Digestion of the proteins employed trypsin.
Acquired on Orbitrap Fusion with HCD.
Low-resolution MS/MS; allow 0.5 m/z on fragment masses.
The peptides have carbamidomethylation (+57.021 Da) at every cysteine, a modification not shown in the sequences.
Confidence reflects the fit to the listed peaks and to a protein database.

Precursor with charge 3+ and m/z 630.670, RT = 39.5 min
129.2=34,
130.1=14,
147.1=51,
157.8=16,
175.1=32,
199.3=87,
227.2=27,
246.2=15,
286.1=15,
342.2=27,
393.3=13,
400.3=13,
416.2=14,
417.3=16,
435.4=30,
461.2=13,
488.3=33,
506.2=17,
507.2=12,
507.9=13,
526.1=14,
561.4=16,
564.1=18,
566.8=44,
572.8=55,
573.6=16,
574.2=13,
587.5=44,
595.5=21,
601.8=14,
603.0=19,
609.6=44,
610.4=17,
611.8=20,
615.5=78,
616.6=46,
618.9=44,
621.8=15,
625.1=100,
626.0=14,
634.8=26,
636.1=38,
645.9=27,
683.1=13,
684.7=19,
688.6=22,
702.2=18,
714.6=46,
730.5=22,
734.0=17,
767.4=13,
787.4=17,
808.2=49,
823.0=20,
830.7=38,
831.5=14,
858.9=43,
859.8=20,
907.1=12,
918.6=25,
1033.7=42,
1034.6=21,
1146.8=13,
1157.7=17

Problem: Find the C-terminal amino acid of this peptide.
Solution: Lysine, symbol K.

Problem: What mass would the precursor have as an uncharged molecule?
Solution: By the relation M = (m/z − 1.00728) × 3, M is 1888.988 Da.

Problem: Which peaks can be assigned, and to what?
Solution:
246.2	y2 +VK
417.3	y4 +GN
488.3	y5 +A
587.5	y6 +V
830.7	y8 +NE
1157.7	y12
636.1	y13^2 +I
808.2	y16^2 +TDK
858.9	y17^2 +T
572.8	y17^3
175.1	b2 +SS
918.6	b9
435.4	b13^3
702.2	b14^2 +V
823.0	b17^2 +AGN
129.2	y1-18
342.2	y3-18
400.3	y4-17
147.1	y1 or a2
625.1	prec-18^3
831.5	y8+i

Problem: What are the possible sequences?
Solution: SSTTDKIKGAANEVAGNVK 99%

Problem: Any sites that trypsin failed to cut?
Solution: Yes, 2; the enzyme did not cut after K6 and K8.